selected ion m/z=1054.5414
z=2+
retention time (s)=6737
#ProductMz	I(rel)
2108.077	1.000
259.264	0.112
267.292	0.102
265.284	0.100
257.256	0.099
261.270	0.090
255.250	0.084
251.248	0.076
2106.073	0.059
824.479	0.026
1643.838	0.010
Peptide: [+304.2071]-C[+57.0215]PLSGAC[+57.0215]YAPEFK[+304.2071], probability 60% or none of these, probability 40%
Annotation: parent (2108.08) | y4 (824.48) | y12 (1643.84)

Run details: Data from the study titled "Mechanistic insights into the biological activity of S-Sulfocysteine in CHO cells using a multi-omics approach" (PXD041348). The biological source of the sample is Cricetulus griseus. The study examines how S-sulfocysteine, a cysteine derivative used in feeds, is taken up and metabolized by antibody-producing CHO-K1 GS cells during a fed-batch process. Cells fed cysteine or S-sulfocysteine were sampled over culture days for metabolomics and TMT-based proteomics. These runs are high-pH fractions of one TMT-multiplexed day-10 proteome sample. The enzyme used for digestion was trypsin. The mass spectrometer used for acquisition was timsTOF Pro.